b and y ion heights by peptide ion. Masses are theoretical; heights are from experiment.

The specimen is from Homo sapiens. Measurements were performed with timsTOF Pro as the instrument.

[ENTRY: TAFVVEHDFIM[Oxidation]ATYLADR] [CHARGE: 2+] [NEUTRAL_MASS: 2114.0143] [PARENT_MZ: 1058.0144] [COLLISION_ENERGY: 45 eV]
Product m/z | INTENSITY | assignment
--- | --- | ---
320.160 | 985 | b3
361.183 | 999 | y3
419.229 | 844 | b4
474.267 | 859 | y4
518.297 | 197 | b5
637.330 | 900 | y5
647.340 | 915 | b6
738.378 | 591 | y6
784.399 | 647 | b7
899.426 | 155 | b8
956.451 | 169 | y8
1069.535 | 464 | y9
1159.578 | 408 | b10
1216.603 | 352 | y10
1306.614 | 197 | b11
END

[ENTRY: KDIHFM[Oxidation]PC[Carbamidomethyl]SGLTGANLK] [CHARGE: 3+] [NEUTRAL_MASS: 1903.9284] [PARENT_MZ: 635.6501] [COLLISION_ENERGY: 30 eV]
Product m/z | INTENSITY | assignment
--- | --- | ---
244.129 | 529 | b2
260.197 | 401 | y2
302.177 | 470 | y6^2
357.213 | 401 | b3
358.719 | 441 | y7^2
374.240 | 238 | y3
394.692 | 354 | b6^2
443.218 | 482 | b7^2
445.277 | 75 | y4
494.272 | 697 | b4
502.298 | 726 | y5
510.761 | 238 | y10^2
523.233 | 558 | b8^2
559.287 | 999 | y11^2
566.749 | 354 | b9^2
595.260 | 325 | b10^2
603.346 | 378 | y6
632.805 | 343 | y12^2
641.341 | 354 | b5
651.802 | 470 | b11^2
702.326 | 395 | b12^2
706.339 | 180 | y13^2
716.430 | 453 | y7
766.355 | 163 | b14^2
773.452 | 476 | y8
774.869 | 500 | y14^2
788.376 | 552 | b6
823.377 | 256 | b15^2
831.411 | 360 | y15^2
860.484 | 697 | y9
879.919 | 349 | b16^2
885.429 | 151 | b7
888.924 | 627 | y16^2
1020.514 | 320 | y10
1045.459 | 134 | b8
1117.567 | 244 | y11
1189.513 | 279 | b10
END

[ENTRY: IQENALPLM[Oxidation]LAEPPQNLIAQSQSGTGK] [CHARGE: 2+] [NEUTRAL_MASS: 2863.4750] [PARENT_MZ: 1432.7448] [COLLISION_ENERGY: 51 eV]
Product m/z | INTENSITY | assignment
--- | --- | ---
362.203 | 954 | y4
371.193 | 939 | b3
449.235 | 848 | y5
556.273 | 802 | b5
664.326 | 666 | y7
669.357 | 878 | b6
766.409 | 741 | b7
792.385 | 999 | y8
863.422 | 348 | y9
976.506 | 151 | y10
1026.529 | 741 | b9
1139.613 | 454 | b10
1203.633 | 575 | y12
1210.650 | 772 | b11
1331.691 | 923 | y13
1339.693 | 318 | b12
1428.744 | 711 | y14
1525.797 | 863 | y15
END

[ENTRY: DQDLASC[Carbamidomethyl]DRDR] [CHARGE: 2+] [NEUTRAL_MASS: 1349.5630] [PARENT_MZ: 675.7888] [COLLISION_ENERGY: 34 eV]
Product m/z | INTENSITY | assignment
--- | --- | ---
290.146 | 439 | y2
359.120 | 999 | b3
446.247 | 569 | y3
472.204 | 853 | b4
543.241 | 374 | b5
561.274 | 471 | y4
630.273 | 495 | b6
721.305 | 81 | y5
808.337 | 495 | y6
879.374 | 81 | y7
905.331 | 317 | b8
992.458 | 398 | y8
1107.485 | 252 | y9
1176.459 | 292 | b10
END

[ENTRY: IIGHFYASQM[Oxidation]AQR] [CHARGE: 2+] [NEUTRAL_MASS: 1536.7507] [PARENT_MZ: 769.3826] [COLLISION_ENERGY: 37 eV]
Product m/z | INTENSITY | assignment
--- | --- | ---
284.197 | 138 | b3
303.178 | 219 | y2
374.215 | 414 | y3
421.256 | 942 | b4
521.250 | 205 | y4
568.324 | 892 | b5
649.309 | 245 | y5
731.388 | 286 | b6
736.341 | 624 | y6
802.425 | 330 | b7
807.378 | 603 | y7
889.457 | 161 | b8
970.441 | 999 | y8
1017.515 | 112 | b9
1117.510 | 515 | y9
1164.551 | 60 | b10
1235.588 | 31 | b11
1254.568 | 78 | y10
1311.590 | 232 | y11
1363.646 | 73 | b12
END

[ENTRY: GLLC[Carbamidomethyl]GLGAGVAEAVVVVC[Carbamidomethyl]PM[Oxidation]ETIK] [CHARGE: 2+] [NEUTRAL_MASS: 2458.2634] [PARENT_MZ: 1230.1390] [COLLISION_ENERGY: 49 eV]
Product m/z | INTENSITY | assignment
--- | --- | ---
501.249 | 613 | b5
614.333 | 509 | b6
637.323 | 217 | y5
671.354 | 236 | b7
734.375 | 999 | y6
742.392 | 923 | b8
799.413 | 358 | b9
894.406 | 537 | y7
898.482 | 500 | b10
969.519 | 500 | b11
993.474 | 528 | y8
1092.543 | 113 | y9
1098.561 | 509 | b12
1169.598 | 226 | b13
1191.611 | 773 | y10
1268.667 | 273 | b14
1367.735 | 368 | b15
1490.759 | 254 | y13
1561.796 | 245 | y14
1565.872 | 490 | b17
END

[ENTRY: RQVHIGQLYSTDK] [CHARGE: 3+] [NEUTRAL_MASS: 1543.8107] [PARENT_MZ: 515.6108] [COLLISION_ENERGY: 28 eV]
Product m/z | INTENSITY | assignment
--- | --- | ---
262.140 | 555 | y2
285.167 | 512 | b2
317.693 | 649 | b5^2
346.204 | 931 | b6^2
363.187 | 658 | y3
384.235 | 504 | b3
410.233 | 615 | b7^2
450.219 | 598 | y4
466.775 | 675 | b8^2
521.294 | 999 | b4
548.307 | 572 | b9^2
613.283 | 418 | y5
634.378 | 615 | b5
691.400 | 179 | b6
726.367 | 350 | y6
819.458 | 256 | b7
854.425 | 222 | y7
911.447 | 239 | y8
932.542 | 196 | b8
1024.531 | 401 | y9
END

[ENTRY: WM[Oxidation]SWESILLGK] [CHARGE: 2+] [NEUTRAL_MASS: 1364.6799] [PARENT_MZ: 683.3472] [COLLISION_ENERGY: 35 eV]
Product m/z | INTENSITY | assignment
--- | --- | ---
204.134 | 357 | y2
317.218 | 725 | y3
334.122 | 422 | b2
421.154 | 511 | b3
430.302 | 999 | y4
543.386 | 280 | y5
607.233 | 143 | b4
630.419 | 375 | y6
736.276 | 214 | b5
759.461 | 511 | y7
823.308 | 345 | b6
936.392 | 244 | b7
945.540 | 268 | y8
1032.572 | 571 | y9
1049.476 | 184 | b8
1179.608 | 214 | y10
1219.582 | 155 | b10
END

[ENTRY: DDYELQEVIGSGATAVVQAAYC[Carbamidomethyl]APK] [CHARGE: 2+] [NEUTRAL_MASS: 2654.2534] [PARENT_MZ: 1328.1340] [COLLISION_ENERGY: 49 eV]
Product m/z | INTENSITY | assignment
--- | --- | ---
244.166 | 520 | y2
475.233 | 377 | y4
636.251 | 428 | b5
638.297 | 479 | y5
893.352 | 897 | b7
908.429 | 265 | y8
992.421 | 265 | b8
1007.498 | 102 | y9
1105.505 | 153 | b9
1162.526 | 336 | b10
1377.617 | 102 | b13
1550.763 | 999 | y16
END